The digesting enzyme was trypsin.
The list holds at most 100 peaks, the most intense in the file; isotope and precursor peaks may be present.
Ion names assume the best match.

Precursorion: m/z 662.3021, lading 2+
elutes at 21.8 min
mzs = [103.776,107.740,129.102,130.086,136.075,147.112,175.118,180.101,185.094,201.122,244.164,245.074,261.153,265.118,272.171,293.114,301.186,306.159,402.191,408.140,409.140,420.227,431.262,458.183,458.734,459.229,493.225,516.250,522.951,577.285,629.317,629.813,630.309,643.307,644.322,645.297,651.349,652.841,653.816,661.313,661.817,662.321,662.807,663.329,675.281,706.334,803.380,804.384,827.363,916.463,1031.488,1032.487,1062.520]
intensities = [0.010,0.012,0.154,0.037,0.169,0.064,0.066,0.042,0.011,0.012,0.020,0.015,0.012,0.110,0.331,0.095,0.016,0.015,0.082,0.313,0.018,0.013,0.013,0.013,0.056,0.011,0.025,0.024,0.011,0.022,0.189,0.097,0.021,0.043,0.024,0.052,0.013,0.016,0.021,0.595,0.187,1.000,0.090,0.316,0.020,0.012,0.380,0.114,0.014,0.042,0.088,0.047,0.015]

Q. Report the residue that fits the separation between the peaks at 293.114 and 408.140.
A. The spacing of 115.026 matches aspartate (D), whose residue mass is 115.027.

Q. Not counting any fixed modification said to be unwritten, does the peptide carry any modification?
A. Yes. On the peptide: carbamidomethylation on C8.

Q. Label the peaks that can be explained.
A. 147.11 -> y1 +K; 577.29 -> y4 +NC[Carbamidomethyl]R; 706.33 -> y5 +E; 803.38 -> y6 +P; 402.19 -> y6++; 916.46 -> y7 +L; 458.73 -> y7++; 1031.49 -> y8 +D; 516.25 -> y8++; 293.11 -> b2 +YE; 408.14 -> b3 +D; 129.10 -> y1-H2O; 130.09 -> y1-NH3; 265.12 -> a2; 245.07 -> int(ED); 136.08 -> immonium Y; 409.14 -> b3 M+1; 804.38 -> y6 M+1; 1032.49 -> y8 M+1

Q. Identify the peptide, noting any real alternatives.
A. YEDLPENC[Carbamidomethyl]RK
Assignment confidence: 0.99
Alternative assignments: n/a

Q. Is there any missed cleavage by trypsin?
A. 1 left uncut: after R9.

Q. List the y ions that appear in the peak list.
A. y1, y4, y5, y6, y7 and y8.

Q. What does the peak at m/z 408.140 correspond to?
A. For m/z 408.140, the assignment is b3: the first 3 residues (YED), charge 1+.